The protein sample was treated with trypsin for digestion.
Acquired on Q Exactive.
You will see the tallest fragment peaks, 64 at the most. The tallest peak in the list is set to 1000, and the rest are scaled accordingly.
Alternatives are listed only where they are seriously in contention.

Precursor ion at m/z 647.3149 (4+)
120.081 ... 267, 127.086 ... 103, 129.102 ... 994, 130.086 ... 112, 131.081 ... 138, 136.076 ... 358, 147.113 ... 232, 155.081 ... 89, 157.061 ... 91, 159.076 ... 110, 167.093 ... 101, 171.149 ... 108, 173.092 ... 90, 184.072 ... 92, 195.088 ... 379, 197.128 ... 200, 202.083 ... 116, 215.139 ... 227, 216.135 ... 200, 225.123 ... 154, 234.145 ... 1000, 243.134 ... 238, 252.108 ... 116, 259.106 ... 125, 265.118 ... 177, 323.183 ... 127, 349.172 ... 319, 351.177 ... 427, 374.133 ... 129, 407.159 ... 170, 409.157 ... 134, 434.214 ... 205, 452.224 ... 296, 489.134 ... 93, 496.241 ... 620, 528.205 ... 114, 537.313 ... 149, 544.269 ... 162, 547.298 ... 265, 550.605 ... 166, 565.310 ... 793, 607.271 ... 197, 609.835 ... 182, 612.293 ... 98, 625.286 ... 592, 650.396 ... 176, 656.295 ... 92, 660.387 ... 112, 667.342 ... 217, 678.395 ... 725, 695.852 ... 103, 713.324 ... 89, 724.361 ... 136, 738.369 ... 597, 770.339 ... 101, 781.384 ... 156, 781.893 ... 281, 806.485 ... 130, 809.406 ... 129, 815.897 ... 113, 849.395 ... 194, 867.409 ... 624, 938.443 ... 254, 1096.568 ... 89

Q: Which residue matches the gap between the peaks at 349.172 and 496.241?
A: Gap: 147.069 | Match: phenylalanine (F) | Residue mass: 147.068

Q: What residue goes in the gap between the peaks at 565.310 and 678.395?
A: The difference is 113.085, which corresponds to leucine or isoleucine (L/I), residue mass 113.084.

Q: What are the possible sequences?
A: {"HGGVTLIKGPSGNDGGNSAEIEFDSK": 0.99}

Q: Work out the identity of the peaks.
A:
y1 147.113
y2 234.145
y3 349.172
y4 496.241
y5 625.286
y6 738.369
y7 867.409
y7++ 434.214
y8 938.443
y15++ 770.339
b2 195.088
b3 252.108
b4 351.177
b5 452.224
b6 565.310
b7 678.395
b8 806.485
b13++ 609.835
b14++ 667.342
b15++ 695.852
b16++ 724.361
b17++ 781.384
y1-H2O 129.102
y1-NH3 130.086
y2-H2O 216.135
y5-H2O 607.271
y7-H2O 849.395
b6-H2O 547.298
b7-H2O 660.387
b18-H2O++ 815.897
a2 167.093
a4 323.183
a6 537.313
a7 650.396
int(GP-CO) 127.086
int(SA-CO) 131.081
int(GP) 155.081
int(SA) 159.076
int(NS-H2O) 184.072
int(TL-H2O) 197.128
int(NS) 202.083
int(TL) 215.139
int(EI-H2O) 225.123
int(EI) 243.134
int(SGN) 259.106
int(SGND) 374.133
int(PSGNDG) 528.205
immonium F 120.081
b17++ isotope 781.893

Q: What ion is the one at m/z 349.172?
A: The ion y3 accounts for m/z 349.172: the last 3 residues (DSK), charge 1+.